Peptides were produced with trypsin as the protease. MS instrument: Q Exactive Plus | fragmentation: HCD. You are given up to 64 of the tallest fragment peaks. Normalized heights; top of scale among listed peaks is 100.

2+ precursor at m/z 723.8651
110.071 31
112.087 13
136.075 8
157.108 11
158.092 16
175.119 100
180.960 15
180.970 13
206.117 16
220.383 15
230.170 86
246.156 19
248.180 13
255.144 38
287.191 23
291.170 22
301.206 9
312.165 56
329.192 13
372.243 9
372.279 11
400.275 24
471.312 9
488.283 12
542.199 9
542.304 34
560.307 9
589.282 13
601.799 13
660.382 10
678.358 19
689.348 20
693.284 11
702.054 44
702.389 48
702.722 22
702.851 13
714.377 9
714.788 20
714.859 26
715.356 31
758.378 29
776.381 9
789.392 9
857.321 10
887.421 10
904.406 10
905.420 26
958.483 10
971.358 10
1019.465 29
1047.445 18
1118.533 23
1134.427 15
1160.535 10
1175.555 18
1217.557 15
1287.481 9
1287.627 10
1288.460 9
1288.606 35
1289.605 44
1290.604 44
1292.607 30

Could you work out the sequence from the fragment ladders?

Neutral mass 1445.716 Da (precursor m/z 723.8651, 2+).

We read the y series from the C-terminus, starting from water plus a proton (19.018):
y1 175.119: +156.101 = R
y3 329.192: +154.073 = perhaps G + P (order unknown)
y5 542.304: +213.112 = perhaps G + R, or N + V (order unknown)
y7 758.378: +216.074 = perhaps D + T, or E + S (order unknown)
y8 887.421: +129.043 = E
y9 1047.445: +160.024 = C(+57.02)
y10 1160.535: +113.090 = L/I
Gap from the last y ion to MH+: 286.19 = G with the terminal +229.16

b ions, from the N-terminus, starting at a proton (1.007):
b1 287.191: +286.184 = G with the terminal +229.16
b2 400.275: +113.084 = L/I
b3 560.307: +160.032 = C(+57.02)
b4 689.348: +129.041 = E
b5 776.381: +87.033 = S
b6 905.420: +129.039 = E
b7 1019.465: +114.045 = N
b8 1118.533: +99.068 = V
b9 1175.555: +57.022 = G
Step from the last b ion to MH+ less water: 253.16 = perhaps P + R (order unknown)

The complement of y 175.119 lies 97.06 from b 1175.555: P

Peptide matched to the spectrum: (+229.16)-GLC(+57.02)ESENVGPR, computed mass 1445.714 Da. Telling L from I takes more than these masses.

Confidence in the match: 0.99
Peak annotations: 175.119 [y1], 329.192 [y3], 542.304 [y5], 758.378 [y7], 887.421 [y8], 1047.445 [y9], 1160.535 [y10], 287.191 [b1], 400.275 [b2], 560.307 [b3], 689.348 [b4], 776.381 [b5], 905.420 [b6], 1019.465 [b7], 1118.533 [b8], 1175.555 [b9], 157.108 [y1-H2O], 158.092 [y1-NH3], 255.144 [y2-NH3], 312.165 [y3-NH3], 372.279 [a2], 714.859 [p-H2O++], 715.356 [p-NH3++], 112.087 [Imm-R-NH3], 230.170 [intact tag]